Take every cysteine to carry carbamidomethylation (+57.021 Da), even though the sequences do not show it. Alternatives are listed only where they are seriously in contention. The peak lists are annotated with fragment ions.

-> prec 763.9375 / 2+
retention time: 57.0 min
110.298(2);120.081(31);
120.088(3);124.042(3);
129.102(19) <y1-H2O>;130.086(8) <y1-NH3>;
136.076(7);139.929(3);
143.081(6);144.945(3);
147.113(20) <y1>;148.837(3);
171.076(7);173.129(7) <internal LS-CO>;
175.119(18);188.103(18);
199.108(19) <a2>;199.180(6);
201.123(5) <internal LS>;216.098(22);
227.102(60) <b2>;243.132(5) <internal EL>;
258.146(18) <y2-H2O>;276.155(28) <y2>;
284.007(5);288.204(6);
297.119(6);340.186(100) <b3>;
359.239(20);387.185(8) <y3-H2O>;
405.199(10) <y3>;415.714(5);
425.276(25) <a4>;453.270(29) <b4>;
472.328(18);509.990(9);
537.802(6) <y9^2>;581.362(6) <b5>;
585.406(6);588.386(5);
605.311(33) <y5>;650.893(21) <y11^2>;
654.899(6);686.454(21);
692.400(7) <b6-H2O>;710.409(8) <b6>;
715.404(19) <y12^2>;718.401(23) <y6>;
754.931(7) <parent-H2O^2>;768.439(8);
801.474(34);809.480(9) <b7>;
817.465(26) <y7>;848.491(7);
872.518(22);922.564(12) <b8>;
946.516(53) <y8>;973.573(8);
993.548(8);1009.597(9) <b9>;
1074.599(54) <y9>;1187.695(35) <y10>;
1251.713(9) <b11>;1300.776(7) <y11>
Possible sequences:
#1 PELIKEVLSLEEK, probability 99%
Molecular formula: C69H119N15O23; Precursor mass error: +0.1 ppm; Intensity explained: 69%; Protein: Glutamine--fructose-6-phosphate aminotransferase [isomerizing] 2 (GFPT2, O94808); Taxon: Homo sapiens; Neutral mass: 1525.860 Da; Stretches of unproven order: none

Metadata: In terms of species, the sample is from Homo sapiens. Fragmentation mode: HCD.